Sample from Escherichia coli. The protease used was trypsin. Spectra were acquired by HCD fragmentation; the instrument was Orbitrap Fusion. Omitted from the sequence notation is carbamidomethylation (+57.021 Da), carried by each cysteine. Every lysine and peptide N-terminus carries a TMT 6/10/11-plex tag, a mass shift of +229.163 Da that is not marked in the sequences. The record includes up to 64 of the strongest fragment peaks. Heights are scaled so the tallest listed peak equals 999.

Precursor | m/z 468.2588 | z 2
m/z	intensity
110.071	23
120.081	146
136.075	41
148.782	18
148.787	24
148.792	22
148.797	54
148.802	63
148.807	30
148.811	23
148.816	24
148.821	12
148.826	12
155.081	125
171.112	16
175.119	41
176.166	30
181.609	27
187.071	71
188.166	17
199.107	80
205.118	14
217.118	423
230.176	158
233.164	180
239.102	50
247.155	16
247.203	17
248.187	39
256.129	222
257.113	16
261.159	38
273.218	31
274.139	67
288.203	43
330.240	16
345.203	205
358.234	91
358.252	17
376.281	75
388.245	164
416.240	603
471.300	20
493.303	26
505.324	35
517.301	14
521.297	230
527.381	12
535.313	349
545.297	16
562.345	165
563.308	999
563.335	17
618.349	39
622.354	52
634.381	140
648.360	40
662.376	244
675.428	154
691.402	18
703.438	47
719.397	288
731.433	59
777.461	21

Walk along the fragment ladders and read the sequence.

The neutral mass of the precursor (m/z 468.2588, 2+) is 934.503 Da.

Start at 1.007 (a proton) and follow the b series from the N-terminus:
b1 345.203: +344.196 = D with the terminal +229.16
b2 416.240: +71.037 = A
b3 563.308: +147.068 = F
b4 662.376: +99.068 = V
b5 719.397: +57.021 = G
Taking water and the last b ion from MH+ leaves 198.10 = perhaps P + T (order unknown)

Result: DAFVG[198.10 Da], incomplete where a mass is shown.

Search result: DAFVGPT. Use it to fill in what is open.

PT weighs 198.100, for the gap of 198.10.
Whole peptide: calculated 934.496 Da, measured 934.503.

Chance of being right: 0.85
Annotation:
imm(F): 120.08
int GP: 155.08
y2-H2O: 199.11
y2: 217.12
y3-H2O: 256.13
y3: 274.14
b1: 345.20
a2: 388.25
b2: 416.24
a3: 535.31
b3-H2O: 545.30
b3: 563.31
a4: 634.38
b4: 662.38
a5: 691.40
b5: 719.40